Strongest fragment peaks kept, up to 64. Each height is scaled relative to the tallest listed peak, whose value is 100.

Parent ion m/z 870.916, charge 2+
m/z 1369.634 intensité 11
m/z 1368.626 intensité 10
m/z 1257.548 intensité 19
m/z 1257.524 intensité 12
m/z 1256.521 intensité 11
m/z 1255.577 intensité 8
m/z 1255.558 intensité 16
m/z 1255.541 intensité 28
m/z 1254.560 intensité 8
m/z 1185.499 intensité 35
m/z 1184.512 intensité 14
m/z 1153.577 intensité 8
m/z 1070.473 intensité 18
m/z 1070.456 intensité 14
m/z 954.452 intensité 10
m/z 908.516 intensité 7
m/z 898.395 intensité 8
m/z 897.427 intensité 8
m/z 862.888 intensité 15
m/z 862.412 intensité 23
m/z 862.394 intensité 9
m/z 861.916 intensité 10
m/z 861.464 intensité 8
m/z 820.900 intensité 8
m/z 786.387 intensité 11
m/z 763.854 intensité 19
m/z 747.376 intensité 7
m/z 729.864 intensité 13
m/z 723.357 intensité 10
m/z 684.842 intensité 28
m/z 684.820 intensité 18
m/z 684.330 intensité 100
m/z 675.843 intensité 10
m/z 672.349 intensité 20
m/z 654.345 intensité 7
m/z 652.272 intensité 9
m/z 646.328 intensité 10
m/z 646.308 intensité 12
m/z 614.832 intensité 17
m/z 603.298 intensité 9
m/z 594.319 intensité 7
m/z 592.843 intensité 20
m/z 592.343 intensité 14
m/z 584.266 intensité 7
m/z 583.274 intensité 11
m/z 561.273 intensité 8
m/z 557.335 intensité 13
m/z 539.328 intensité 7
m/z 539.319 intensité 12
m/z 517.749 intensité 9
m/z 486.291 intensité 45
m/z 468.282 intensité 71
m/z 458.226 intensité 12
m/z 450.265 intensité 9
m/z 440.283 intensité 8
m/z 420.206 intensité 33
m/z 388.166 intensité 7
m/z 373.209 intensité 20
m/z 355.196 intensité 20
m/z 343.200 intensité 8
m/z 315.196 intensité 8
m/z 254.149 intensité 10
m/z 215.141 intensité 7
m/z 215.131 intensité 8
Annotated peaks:
- b2, 215.14
- ASIA internal, 343.20
- b4-H2O, 355.20
- b4, 373.21
- y4, 420.21
- b5-H2O, 468.28
- b5, 486.29
- b6-H2O, 539.32
- b6, 557.34
- y5, 583.27
- b7-H2O, 654.35
- b7, 672.35
- y6, 684.33
- y13++, 684.82
- y15++, 763.85
- b8, 786.39
- precursor-H2O++, 861.92
- precursor-NH3++, 862.41
- y11, 1184.51
- y12, 1255.54
- y13, 1368.63
- y13 isotope, 1369.63
Best hit: TLASIADNGDVTYN(+0.98)GTK
Posterior probability: 85%
Molecular formula: C73H117N19O30 | Theoretical neutral mass: 1739.8214 Da | Explained intensity: 51% | Protein match: Crotonobetainyl-CoA reductase (NEF87_003131, A0ABY6HW85) | Species: Candidatus Lokiarchaeum | Measured neutral mass: 1739.817 Da

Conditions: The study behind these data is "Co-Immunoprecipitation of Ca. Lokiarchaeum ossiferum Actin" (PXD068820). Taxonomy: Candidatus Lokiarchaeum ossiferum. The proteins underwent trypsin digestion. Acquisition was done on timsTOF HT.